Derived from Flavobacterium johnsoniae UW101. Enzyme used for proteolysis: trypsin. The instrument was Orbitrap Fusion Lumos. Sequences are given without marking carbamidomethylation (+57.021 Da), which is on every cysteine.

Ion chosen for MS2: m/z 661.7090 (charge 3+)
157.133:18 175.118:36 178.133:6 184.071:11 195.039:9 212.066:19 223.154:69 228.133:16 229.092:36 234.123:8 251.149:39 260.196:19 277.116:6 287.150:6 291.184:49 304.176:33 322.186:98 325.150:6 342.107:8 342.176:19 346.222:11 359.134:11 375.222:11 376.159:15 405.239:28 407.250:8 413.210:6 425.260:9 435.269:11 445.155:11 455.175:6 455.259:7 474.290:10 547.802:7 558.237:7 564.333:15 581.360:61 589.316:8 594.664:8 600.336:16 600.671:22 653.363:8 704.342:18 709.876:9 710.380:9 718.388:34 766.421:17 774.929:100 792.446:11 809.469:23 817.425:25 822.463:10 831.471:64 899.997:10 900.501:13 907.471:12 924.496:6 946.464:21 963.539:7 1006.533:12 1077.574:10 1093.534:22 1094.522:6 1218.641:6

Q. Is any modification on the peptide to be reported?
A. No, none to report.

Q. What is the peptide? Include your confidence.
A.
- AIHILNNLAVDLDHLRR [very strong, 99%]

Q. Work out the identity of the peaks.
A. y13^2+ 774.929 | b3 322.186 | internal IH-CO 223.154 | y14^2+ 831.471 | y4 581.360 | y4^2+ 291.184 | internal IH 251.149 | y1 175.118 | internal NN 229.092 | y12^2+ 718.388 | b3-H2O 304.176 | y6^2+ 405.239 | y6 809.469 | y15^3+ 13C 600.671 | internal LNN 342.176 | a2 157.133 | y13-NH3^2+ 766.421 | y15^3+ 600.336 | internal LN 228.133 | y4-NH3 564.333 | y15^2+ 13C 900.501 | y7-NH3 907.471 | y8-NH3 1006.533 | y6-NH3 792.446 | b4 435.269 | y15^2+ 899.997 | y14-H2O^2+ 822.463 | y9-NH3 1077.574 | y12-NH3^2+ 13C 710.380 | y12-NH3^2+ 709.876 | internal HLR 407.250 | y9^2+ 547.802 | internal ILNN 455.259 | internal NNLA 413.210 | y7 924.496